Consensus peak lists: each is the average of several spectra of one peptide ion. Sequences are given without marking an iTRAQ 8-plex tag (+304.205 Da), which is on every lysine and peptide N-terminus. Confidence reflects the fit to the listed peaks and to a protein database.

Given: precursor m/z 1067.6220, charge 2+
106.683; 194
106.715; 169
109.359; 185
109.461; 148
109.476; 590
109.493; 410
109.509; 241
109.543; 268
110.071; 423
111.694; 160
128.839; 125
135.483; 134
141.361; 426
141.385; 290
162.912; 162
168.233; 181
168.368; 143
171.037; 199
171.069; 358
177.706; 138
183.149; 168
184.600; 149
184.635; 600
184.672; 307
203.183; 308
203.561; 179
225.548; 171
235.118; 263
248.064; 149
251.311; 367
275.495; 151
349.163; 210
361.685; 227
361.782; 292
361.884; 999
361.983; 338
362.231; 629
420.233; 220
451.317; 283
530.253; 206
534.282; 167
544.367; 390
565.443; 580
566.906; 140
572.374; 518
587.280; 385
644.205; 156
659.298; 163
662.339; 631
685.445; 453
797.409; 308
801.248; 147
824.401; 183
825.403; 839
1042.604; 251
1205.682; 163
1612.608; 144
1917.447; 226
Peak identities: y1 +K = 451.317; b1 +G = 362.231; b3 +PI = 572.374; b4 +L = 685.445; b7 +LED = 1042.604; b8 +Y = 1205.682; a3 = 544.367; Imm-H = 110.071
Best candidate: GPILLEDYHLVEK 99%
Modified residues: only the fixed ones
Chemical formula: C85[13C]14H160N22[15N]2O27
Share of listed intensity explained: 18%
Bond coverage: 6 of 12
Organism: Arabidopsis thaliana
Residues whose order the peaks leave open: P2-I3, L5-D7, H9-E12

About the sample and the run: Sample source (organism): Arabidopsis thaliana. Precursor fragmentation: HCD.